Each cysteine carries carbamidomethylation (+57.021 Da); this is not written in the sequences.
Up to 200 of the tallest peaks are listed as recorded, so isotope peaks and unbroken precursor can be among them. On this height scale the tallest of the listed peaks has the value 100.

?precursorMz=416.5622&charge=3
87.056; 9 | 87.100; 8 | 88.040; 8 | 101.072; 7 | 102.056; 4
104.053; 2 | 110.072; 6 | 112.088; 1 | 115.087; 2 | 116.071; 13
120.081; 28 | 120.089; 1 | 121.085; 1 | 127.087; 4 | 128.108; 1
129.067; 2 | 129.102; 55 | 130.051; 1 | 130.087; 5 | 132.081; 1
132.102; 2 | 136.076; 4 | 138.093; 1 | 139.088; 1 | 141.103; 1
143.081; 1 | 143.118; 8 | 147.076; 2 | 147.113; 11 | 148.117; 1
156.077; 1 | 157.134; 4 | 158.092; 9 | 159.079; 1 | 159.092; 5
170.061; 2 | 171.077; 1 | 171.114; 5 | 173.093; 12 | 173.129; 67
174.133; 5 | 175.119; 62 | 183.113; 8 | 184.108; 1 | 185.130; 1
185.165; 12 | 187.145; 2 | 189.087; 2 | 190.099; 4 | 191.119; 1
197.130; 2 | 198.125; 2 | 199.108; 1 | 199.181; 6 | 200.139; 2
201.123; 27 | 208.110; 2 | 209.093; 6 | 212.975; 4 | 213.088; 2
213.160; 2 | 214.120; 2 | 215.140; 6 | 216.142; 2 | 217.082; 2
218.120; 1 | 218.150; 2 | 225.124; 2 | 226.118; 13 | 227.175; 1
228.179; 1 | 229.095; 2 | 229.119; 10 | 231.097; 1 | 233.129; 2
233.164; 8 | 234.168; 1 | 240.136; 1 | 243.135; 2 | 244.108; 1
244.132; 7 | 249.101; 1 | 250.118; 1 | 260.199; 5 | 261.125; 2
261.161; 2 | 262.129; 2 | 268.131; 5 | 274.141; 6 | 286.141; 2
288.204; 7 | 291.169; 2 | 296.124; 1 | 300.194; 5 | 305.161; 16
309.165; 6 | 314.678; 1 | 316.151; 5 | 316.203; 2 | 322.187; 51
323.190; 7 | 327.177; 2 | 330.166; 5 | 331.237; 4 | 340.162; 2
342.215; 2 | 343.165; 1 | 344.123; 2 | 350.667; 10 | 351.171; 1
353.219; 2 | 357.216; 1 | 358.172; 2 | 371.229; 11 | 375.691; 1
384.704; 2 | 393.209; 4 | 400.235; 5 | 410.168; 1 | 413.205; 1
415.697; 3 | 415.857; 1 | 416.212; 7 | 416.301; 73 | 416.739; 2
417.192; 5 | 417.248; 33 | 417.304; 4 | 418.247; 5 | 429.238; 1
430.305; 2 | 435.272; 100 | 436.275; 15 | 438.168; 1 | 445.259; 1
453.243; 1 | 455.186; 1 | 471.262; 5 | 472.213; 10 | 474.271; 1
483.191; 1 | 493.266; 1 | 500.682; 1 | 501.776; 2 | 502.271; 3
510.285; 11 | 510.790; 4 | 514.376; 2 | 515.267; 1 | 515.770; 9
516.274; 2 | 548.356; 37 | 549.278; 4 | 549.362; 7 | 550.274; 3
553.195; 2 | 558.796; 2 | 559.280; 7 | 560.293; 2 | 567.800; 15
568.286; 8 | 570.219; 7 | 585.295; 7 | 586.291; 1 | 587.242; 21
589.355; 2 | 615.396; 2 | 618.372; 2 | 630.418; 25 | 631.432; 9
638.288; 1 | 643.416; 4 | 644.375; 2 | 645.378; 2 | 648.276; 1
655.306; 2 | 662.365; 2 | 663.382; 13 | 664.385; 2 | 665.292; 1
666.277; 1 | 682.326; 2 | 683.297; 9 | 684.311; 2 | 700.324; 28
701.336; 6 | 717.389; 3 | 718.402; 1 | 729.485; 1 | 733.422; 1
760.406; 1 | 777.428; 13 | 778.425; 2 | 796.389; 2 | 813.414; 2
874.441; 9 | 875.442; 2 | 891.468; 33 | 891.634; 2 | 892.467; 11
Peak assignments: y1 175.119 | y2 322.187 | y3 435.272 | y4 548.356 | y5 663.382 | y6 777.428 | y7 891.468 | y8 2+ 510.285 | y9 2+ 567.800 | b2 229.119 | b3 357.216 | b4 471.262 | b5 585.295 | b6 700.324 | b6 2+ 350.667 | b7 813.414 | y1-NH3 158.092 | y2-NH3 305.161 | y6-NH3 760.406 | y7-NH3 874.441 | y8-NH3 2+ 501.776 | y9-H2O 2+ 558.796 | y9-NH3 2+ 559.280 | b4-H2O 453.243 | b6-NH3 683.297 | b7-NH3 796.389 | a2 201.123 | LL-CO internal 199.181 | LL internal 227.175 | NN internal 229.095 | LF-CO internal 233.164 | DK internal 244.132 | LF internal 261.161 | DKN internal 358.172 | DKNN internal 472.213 | Imm-N 87.056 | Imm-D 88.040 | Imm-R-NH3 112.088 | Imm-F 120.081 | Imm-F 13C 121.085 | LF-CO internal 13C 234.168 | y2 13C 323.190 | b6 2+ 13C 351.171 | y3 13C 436.275 | y8 2+ 13C 510.790 | y4 13C 549.362 | y5 13C 664.385 | y6 13C 778.425 | y7-NH3 13C 875.442 | y7 13C 892.467
Matches:
  LDKNNDLLFR | 0.50
  IDKNNDLLFR | 0.50

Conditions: organism=Homo sapiens. Sample details: material: lung tissue; clinical group: adjacent non-malignant lung tissue; method: nanoLC-MS/MS, Q Exactive Plus, data-dependent, label-free. Fragmentation used: HCD.